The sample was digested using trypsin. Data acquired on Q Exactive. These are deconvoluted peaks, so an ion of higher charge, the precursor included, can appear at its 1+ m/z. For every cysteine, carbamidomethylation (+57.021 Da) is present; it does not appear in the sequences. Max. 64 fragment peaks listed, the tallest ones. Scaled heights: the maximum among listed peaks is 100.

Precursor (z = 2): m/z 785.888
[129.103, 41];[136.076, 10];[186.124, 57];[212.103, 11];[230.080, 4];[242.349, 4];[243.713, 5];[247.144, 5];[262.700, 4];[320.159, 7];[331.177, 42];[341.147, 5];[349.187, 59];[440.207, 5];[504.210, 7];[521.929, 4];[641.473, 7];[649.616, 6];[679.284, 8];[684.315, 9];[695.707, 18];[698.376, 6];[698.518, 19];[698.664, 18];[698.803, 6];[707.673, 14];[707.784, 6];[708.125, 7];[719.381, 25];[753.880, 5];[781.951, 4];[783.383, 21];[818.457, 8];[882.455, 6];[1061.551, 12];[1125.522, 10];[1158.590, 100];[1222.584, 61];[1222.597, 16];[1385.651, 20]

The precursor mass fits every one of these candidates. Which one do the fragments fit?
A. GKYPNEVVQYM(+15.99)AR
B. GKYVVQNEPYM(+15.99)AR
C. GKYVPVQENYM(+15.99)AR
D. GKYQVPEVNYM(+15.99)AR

A; GKYPNEVVQYM(+15.99)AR. Matched b and y ions stand at 7 for A, 4 for B, 4 for C and 4 for D.

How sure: 99%
Ions assigned: 1158.590 y10-CH4SO, 1222.584 y10, 349.187 b3, 186.124 b2, 331.177 b3-H2O, 719.381 y6-CH4SO, 783.383 y6, 1385.651 y11, 212.103 int(PN), 136.076 immonium Y, 684.315 y5, 818.457 y7-CH4SO, 504.210 int(YPNE), 882.455 y7, 341.147 int(PNE)